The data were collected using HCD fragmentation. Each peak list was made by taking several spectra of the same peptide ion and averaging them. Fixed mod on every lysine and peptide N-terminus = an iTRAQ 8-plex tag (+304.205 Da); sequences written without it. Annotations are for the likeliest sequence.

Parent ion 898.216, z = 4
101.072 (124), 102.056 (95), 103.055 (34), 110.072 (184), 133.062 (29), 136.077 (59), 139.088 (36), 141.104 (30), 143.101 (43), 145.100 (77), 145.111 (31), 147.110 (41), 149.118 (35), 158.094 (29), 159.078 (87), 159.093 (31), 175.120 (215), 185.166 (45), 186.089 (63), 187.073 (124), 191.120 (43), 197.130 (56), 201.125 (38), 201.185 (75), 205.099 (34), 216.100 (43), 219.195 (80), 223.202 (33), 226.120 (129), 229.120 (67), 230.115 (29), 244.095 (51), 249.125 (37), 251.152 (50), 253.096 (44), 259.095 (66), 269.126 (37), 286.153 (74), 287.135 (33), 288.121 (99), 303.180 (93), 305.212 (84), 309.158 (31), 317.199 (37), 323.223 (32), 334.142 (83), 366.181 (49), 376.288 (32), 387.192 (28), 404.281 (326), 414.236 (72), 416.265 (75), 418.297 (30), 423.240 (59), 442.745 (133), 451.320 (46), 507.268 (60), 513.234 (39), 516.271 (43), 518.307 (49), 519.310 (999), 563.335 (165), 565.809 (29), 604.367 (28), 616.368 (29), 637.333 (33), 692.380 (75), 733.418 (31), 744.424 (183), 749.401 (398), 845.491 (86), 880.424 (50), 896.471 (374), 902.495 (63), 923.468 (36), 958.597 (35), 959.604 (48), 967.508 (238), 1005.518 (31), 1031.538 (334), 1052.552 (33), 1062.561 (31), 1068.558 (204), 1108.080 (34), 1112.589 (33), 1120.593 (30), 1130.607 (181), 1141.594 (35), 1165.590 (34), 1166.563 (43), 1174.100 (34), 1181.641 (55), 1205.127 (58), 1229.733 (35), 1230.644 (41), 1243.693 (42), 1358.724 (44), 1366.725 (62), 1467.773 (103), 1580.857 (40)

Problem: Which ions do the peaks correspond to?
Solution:
519.31 b2
749.40 y6
896.47 y7
1031.54 b7
404.28 b1
967.51 y8
175.12 y1
1068.56 y9
110.07 immonium H
744.42 b4
1130.61 b8
563.34 y4
226.12 int(PQ)
101.07 immonium Q
187.07 int(GE)
1467.77 y13
288.12 int(TGE)
102.06 immonium E
303.18 y2
159.08 int(TG)
305.21 whole tag
334.14 int(FGE)
416.27 y3
692.38 y5
286.15 y2-NH3
414.24 int(QLTA)
229.12 int(EV)
186.09 int(QG)
902.50 b6
1366.73 y12
1205.13 b20^2
1181.64 y10
244.10 int(DQ)
251.15 int(HL)
366.18 int(LDH)
1358.72 b10
253.10 int(DH)
216.10 int(DQ-CO)
1243.69 b9
1230.64 y22^2
1580.86 y14
513.23 int(PQTGE)
201.13 int(EV-CO)
269.13 int(QTG-H2O)
1108.08 y20-NH3^2
1174.10 y21^2
205.10 int(FG)
1165.59 y21-NH3^2
1052.55 y19^2
287.14 int(QTG)
1112.59 b18^2
376.29 a1
1005.52 b16^2
158.09 y1-NH3
616.37 b3
230.12 int(QT)
387.19 int(TGEV)

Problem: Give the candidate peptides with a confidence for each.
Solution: VDPQTGEVIDQGTLDHLTGQLTAFGEFIQR
Probability correct: 99%
Other candidates: none